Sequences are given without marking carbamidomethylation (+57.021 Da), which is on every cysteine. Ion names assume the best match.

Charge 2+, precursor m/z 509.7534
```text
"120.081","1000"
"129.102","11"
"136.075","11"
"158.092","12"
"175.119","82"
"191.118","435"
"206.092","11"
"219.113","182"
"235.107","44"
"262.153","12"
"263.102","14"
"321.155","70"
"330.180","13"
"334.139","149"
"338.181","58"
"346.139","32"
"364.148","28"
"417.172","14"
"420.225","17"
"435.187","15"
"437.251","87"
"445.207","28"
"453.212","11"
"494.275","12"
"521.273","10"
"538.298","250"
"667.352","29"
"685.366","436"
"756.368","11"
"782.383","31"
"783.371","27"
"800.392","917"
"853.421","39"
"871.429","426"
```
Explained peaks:
120.081  imm. F
800.392  y6
685.366  y5
191.118  a2
871.429  y7
538.298  y4
219.113  b2
334.139  b3
437.251  y3
175.119  y1
321.155  y2-NH3
338.181  y2
235.107  int(DF-CO)
853.421  y7-H2O
346.139  int(DFT-H2O)
782.383  y6-H2O
667.352  y5-H2O
364.148  int(DFT)
783.371  y6-NH3
420.225  y3-NH3
435.187  int(ADFT)
263.102  int(DF)
158.092  y1-NH3
136.075  imm. Y
521.273  y4-NH3
Shortlist: {"FADFTVYR": 0.99}
Modifications: none | Backbone bonds with an ion: 7 of 7 | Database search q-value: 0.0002 | Residues the ladder does not order: none

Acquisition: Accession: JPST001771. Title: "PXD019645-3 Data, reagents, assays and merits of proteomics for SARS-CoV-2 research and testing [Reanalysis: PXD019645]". Conditions of this sample: material: cells. Protein digestion was performed with trypsin. The data come from Orbitrap Fusion Lumos.